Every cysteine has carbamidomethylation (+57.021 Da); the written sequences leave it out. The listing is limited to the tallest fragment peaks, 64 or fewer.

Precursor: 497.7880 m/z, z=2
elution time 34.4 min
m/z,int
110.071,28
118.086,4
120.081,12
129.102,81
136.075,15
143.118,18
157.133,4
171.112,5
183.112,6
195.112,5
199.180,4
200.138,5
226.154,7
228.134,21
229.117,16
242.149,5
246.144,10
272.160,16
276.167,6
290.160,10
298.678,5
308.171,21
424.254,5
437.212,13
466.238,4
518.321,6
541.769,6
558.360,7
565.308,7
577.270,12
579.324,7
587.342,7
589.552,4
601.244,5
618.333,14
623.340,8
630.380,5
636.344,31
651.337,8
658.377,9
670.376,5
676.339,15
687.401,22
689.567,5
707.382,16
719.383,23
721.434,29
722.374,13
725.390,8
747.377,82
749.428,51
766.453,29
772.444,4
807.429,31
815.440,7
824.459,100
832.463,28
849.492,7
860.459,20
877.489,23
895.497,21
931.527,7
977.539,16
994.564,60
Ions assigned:
118.086	y1+ +V
246.144	y2+ +Q
558.360	y5+ +KAL
687.401	y6+ +E
824.459	y7+ +H
171.112	b2+ +GL
308.171	b3+ +H
437.212	b4+ +E
565.308	b5+ +K
636.344	b6+ +A
749.428	b7+ +L
877.489	b8+ +Q
228.134	y2-H2O+
229.117	y2-NH3+
670.376	y6-NH3+
807.429	y7-NH3+
290.160	b3-H2O+
618.333	b6-H2O+
860.459	b8-NH3+
143.118	a2+
721.434	a7+
849.492	a8+
994.564	prec+
200.138	int(KA)
242.149	int(LQ)
466.238	int(HEKA)
110.071	imm. H
Candidate peptides:
- GLHEKALQV (confidence 0.99)
Molecular formula: C44H75N13O13
Theoretical neutral mass: 993.5607 Da
Precursor mass error: +0.7 ppm
Bond coverage: 7 of 8
Protein match: Vam6/Vps39-like protein (VPS39, Q96JC1)
Position in protein: 513-521

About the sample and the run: Sample details: organism: Homo sapiens infected with Mycobacterium bovis BCG; strain: THP-1; material: macrophage-like cells (PMA-differentiated); treatment: infection with BCG-GFP; extract: HLA class I-bound peptides (W6/32 immunoprecipitation); fraction: pooled even HPLC fractions. These are peptides measured without any protease digest. What were the spectra measured on? Orbitrap Fusion Lumos.